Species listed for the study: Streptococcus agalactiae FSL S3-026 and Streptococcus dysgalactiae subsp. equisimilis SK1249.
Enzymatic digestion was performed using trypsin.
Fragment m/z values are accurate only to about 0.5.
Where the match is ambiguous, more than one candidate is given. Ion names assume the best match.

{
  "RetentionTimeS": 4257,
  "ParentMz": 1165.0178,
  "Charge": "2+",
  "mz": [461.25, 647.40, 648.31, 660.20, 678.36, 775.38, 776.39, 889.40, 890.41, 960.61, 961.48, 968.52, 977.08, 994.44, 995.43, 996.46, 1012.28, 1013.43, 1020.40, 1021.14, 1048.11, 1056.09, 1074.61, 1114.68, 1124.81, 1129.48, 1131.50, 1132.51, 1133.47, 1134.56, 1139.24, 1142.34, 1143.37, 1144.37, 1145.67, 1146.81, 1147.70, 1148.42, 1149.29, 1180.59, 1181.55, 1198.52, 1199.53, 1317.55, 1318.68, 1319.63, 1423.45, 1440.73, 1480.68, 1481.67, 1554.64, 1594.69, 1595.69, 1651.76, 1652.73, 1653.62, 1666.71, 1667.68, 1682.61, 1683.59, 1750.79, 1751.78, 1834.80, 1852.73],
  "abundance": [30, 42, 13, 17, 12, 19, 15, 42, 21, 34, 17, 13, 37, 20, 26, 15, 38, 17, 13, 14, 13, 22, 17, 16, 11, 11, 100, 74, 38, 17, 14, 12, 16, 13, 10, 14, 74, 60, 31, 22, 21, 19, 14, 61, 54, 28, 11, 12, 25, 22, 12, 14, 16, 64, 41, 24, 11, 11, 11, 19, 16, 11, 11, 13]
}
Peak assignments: 461.25: y5, 647.40: y6, 648.31: y6 13C, 660.20: b6-H2O, 678.36: b6, 775.38: y7, 889.40: y8, 890.41: y8 13C, 960.61: y9, 961.48: y9 13C, 994.44: b9-H2O, 995.43: b9-NH3, 996.46: b9-NH3 13C, 1012.28: b9 or y18 2+, 1048.11: y19 2+, 1074.61: y10, 1131.50: y11, 1132.51: y11 13C, 1180.59: b10-H2O, 1198.52: b10, 1199.53: b10 13C, 1317.55: y12, 1318.68: y12 13C, 1440.73: b13, 1480.68: y13, 1481.67: y13 13C, 1554.64: b14, 1594.69: y14, 1595.69: y14 13C, 1651.76: y15, 1652.73: y15 13C, 1682.61: b15, 1750.79: y16, 1751.78: y16 13C
Best candidate: SM[Oxidation]ASWVGNYWGNANQWGASAR
Certainty: highly likely
Could also be: SMASW[Oxidation]VGNYWGNANQWGASAR [less likely]
Modified residues: oxidation on M2
Molecular formula: C102H141N31O31S
Mass error: +3.4 ppm
Matched intensity: 61%
Bond coverage: 13 of 20